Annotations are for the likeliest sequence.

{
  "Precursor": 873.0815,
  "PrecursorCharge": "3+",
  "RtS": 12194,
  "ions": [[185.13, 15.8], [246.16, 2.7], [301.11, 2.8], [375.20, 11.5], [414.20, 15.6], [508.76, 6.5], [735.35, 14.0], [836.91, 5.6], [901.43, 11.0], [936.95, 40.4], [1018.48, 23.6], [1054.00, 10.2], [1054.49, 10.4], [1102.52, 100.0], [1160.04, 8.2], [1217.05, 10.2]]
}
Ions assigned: 185.13 is b2; 246.16 is y2; 301.11 is int. AND; 375.20 is y3; 414.20 is b4; 508.76 is y8++; 836.91 is y14++; 901.43 is y15++; 936.95 is y16++; 1018.48 is y17++; 1054.00 is y18++; 1102.52 is y19++; 1160.04 is y20++; 1217.05 is y21++
Peptide call: LANDPAYAEELADLDQRIEDEAR [99%]
Modified residues: none
Calculated mass: 2616.2304 Da
Precursor error: -2.9 ppm
Explained intensity: 92%
Bond coverage: 11 of 22
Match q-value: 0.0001
Protein: GTPase Obg (obg, Q88Q08)
Position in protein: 339-361
Taxon: Pseudomonas putida
Order not shown by the fragments: L1-A2, E10-D15, Q16-D20, A22-R23

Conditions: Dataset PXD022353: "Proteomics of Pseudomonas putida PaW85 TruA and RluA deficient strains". Source organism: Pseudomonas putida KT2440. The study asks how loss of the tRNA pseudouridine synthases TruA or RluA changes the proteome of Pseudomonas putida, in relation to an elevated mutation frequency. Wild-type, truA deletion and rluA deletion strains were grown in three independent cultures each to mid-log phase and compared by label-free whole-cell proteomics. Recorded for this sample: strain: PaW85 (KT2440 isogenic); material: whole cells; genotype: truA deletion; medium: M9 glucose + casamino acids; time: mid-log phase. Digestion protease: trypsin. Measurements were performed with LTQ Orbitrap XL as the instrument.